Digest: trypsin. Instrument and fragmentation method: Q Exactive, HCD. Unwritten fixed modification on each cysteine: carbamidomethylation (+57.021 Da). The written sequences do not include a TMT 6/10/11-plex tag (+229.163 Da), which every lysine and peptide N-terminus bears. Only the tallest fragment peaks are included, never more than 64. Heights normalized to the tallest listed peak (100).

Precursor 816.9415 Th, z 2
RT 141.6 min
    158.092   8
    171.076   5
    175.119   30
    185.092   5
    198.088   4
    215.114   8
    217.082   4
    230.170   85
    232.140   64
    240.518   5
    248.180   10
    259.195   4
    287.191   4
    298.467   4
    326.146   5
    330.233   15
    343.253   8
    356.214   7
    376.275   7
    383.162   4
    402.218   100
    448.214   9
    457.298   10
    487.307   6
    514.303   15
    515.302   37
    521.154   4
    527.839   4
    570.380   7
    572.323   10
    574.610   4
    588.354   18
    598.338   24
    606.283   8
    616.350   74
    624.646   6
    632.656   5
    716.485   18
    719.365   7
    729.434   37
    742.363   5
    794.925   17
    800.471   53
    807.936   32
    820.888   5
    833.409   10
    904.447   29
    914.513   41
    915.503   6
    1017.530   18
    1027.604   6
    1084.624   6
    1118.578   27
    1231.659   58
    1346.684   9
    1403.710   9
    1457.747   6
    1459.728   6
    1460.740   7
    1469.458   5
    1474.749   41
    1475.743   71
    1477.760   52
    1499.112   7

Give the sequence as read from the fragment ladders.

Precursor m/z 816.9415, charge 2+, neutral mass 1631.868 Da.

y-ion ladder, read starting at the C-terminus, from H2O plus a proton (19.018):
y1 175.119: +156.101 = R
y2 232.140: +57.021 = G
y4 448.214: +216.074 = a gap (could be D + T, or E + S, in either order)
y6 606.283: +158.069 = a gap (could be A + S, or G + T, in either order)
y7 719.365: +113.082 = L/I
y8 833.409: +114.044 = N
y9 904.447: +71.038 = A
y10 1017.530: +113.083 = L/I
y11 1118.578: +101.048 = T
y12 1231.659: +113.081 = L/I
y13 1346.684: +115.025 = D
Last y ion to whole peptide (MH+): 286.19 = G with the terminal +229.16

Here is the b series, read from the N-terminus and starting from a proton (1.007):
b1 287.191: +286.184 = G with the terminal +229.16
b2 402.218: +115.027 = D
b3 515.302: +113.084 = L/I
b4 616.350: +101.048 = T
b5 729.434: +113.084 = L/I
b6 800.471: +71.037 = A
b7 914.513: +114.042 = N
b8 1027.604: +113.091 = L/I
b9 1084.624: +57.020 = G

Given the precursor mass, the b ion at 1084.624 and the y ion at 448.214 break bonds that are 101.05 apart: T

Together the steps give GDLTLANLGT[216.074]GR, with each open stretch written as its mass. I and L are not distinguished.

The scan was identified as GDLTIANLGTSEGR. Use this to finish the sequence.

SE accounts for the 216.074 gap (calc. 216.075).
The whole peptide comes to 1631.868 Da, against 1631.868 measured.

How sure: 99%
What each peak is: y1-NH3 = 158.092, y1 = 175.119, y2-NH3 = 215.114, SE internal = 217.082, cleaved tag = 230.170, y2 = 232.140, a1 = 259.195, b1 = 287.191, b2 = 402.218, y4 = 448.214, a3 = 487.307, b3 = 515.302, a4 = 588.354, b4-H2O = 598.338, y6 = 606.283, b4 = 616.350, y7 = 719.365, b5 = 729.434, b6 = 800.471, precursor-H2O^2 = 807.936, y8 = 833.409, y9 = 904.447, b7 = 914.513, y10 = 1017.530, b8 = 1027.604, b9 = 1084.624, y11 = 1118.578, y12 = 1231.659, y13 = 1346.684